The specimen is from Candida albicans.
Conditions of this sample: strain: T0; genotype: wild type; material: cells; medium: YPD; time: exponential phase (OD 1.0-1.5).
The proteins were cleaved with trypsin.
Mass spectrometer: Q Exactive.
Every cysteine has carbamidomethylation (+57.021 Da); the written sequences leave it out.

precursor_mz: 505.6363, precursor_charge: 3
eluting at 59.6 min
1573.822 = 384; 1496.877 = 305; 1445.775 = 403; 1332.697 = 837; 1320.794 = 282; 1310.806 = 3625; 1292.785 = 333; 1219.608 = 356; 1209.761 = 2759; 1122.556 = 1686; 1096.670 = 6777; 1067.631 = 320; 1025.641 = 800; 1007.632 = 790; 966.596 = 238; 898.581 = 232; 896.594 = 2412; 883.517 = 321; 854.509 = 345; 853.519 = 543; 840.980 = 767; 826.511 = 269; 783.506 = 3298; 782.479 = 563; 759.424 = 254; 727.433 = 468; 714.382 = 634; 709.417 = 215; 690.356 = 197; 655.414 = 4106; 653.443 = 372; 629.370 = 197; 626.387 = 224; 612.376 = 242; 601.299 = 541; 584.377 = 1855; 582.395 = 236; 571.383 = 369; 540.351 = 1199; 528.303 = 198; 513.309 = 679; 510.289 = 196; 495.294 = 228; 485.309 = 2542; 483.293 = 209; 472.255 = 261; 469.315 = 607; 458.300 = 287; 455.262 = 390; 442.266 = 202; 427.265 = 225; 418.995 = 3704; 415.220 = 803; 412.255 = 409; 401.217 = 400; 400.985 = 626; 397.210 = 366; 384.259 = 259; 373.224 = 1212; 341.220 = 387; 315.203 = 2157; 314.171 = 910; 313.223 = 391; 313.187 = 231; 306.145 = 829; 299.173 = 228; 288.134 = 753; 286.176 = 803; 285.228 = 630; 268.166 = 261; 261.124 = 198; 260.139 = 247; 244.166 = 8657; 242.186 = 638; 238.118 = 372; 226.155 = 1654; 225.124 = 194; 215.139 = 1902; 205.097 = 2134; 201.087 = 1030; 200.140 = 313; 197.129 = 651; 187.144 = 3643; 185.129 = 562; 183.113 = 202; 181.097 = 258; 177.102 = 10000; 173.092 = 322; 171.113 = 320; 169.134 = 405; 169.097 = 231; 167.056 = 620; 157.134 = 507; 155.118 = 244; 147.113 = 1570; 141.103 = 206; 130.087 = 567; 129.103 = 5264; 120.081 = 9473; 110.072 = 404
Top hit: GFTLAELKAVGIAPK 0.99
Chemical formula: C71H119N17O19; Intensity explained: 77%; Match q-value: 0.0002; Source protein: Large ribosomal subunit protein eL13 (RPL13, O59931); Precursor neutral mass: 1513.887 Da; Stretches of unproven order: G1-F2, G11-I12
Matched peaks: F immonium (120.08) | y1-H2O (129.10) | y1-NH3 (130.09) | internal AP-CO (141.10) | y1 (147.11) | internal LA-CO (157.13) | internal AP (169.10) | internal AV (171.11) | internal AE-CO (173.09) | a2 (177.10) | internal LA (185.13) | internal TL-CO (187.14) | internal TL-H2O (197.13) | internal KA (200.14) | internal AE (201.09) | b2 (205.10) | internal TL (215.14) | y2-H2O (226.16) | internal LK (242.19) | y2 (244.17) | internal TLA-H2O (268.17) | internal TLA (286.18) | b3-H2O (288.13) | b3 (306.15) | internal LKA (313.22) | internal LAE (314.17) | y3 (315.20) | internal AVGI (341.22) | b4-H2O (401.22) | internal TLAE (415.22) | internal AELK (442.27) | b5-H2O (472.26) | y5 (485.31) | y6 (584.38) | b6-H2O (601.30) | y7 (655.41) | b7-H2O (714.38) | y8 (783.51) | y9 (896.59) | y10-H2O (1007.63) | y10 (1025.64) | y11 (1096.67) | y12 (1209.76) | y13-H2O (1292.79) | y13 (1310.81)